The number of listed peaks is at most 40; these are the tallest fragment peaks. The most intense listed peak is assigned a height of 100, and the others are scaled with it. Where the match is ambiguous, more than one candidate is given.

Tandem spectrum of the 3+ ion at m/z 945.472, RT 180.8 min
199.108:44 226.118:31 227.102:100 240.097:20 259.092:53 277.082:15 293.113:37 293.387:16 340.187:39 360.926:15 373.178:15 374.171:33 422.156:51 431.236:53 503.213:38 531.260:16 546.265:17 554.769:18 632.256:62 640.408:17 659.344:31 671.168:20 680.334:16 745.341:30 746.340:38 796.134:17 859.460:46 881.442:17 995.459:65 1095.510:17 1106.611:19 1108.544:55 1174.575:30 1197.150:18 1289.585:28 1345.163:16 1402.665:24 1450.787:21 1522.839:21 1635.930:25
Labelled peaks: 226.118: int(PAG) | 340.187: int(ELP) | 431.236: y4 | 546.265: y5 | 554.769: b10++ | 659.344: y6 | 680.334: b7 | 859.460: y8 | 995.459: b9 | 1108.544: b10 | 1174.575: y11 | 1289.585: y12 | 1402.665: y13
Interpretation: HGIGEVSWELPAGVLDEGESLLDGAQR, probability 0.90
Modified residues: none
Monoisotopic mass: 2833.3883 Da
Share of listed intensity explained: 36%
Bonds covered: 10 of 26
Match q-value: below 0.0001
Source protein: GDP-mannose pyrophosphatase (CT1365, Q8KCP8)
Taxon: Chlorobaculum tepidum

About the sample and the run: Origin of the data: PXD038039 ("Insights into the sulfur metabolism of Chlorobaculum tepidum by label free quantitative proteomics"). The material is from Chlorobaculum tepidum TLS. Sample details: material: whole cell lysate; time: 20 hours post incubation. The enzyme used for digestion was trypsin. Peptides were fragmented with HCD.